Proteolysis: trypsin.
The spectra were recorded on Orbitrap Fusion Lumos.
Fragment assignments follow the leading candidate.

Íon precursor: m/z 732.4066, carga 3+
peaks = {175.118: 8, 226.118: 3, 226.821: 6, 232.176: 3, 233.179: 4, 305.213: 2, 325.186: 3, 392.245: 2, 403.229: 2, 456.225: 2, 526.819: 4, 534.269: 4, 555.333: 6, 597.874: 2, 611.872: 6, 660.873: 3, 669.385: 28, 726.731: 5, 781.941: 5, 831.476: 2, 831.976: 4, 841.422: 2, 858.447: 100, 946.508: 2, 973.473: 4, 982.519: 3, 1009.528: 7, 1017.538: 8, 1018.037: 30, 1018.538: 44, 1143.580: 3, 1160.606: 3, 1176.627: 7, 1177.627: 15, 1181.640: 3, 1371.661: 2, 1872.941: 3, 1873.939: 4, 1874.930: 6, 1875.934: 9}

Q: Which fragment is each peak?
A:
ion	m/z
y_7	858.45
b_7^2+	669.39
y_1	175.12
b_6^2+	611.87
b_5^2+	555.33
prec-NH3^3+	726.73
b_9^2+	781.94
y_8	973.47
b_4^2+	526.82
y_4	534.27
b_10^2+ 13C	831.98
internal-PQ	226.12
b_7-NH3^2+	660.87
y_10	1143.58
internal-PQV	325.19
b_10^2+	831.48
b_1	392.25
tag ion	305.21
y_3	403.23
y_7-NH3	841.42
y_12	1371.66
internal-PQVM	456.23

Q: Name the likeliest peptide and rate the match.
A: (+304.21)-SK(+304.21)NNGIDPQVMVER [very strong]

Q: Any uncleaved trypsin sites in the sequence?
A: Cleavage did not occur after K2; the total is 1.

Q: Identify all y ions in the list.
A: y1, y3, y4, y7, y8, y10 and y12.

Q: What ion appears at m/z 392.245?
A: Identity of m/z 392.245: b_1 - the first residue (S), charge 1+.

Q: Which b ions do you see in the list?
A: b1, b4, b5, b6, b7, b9 and b10.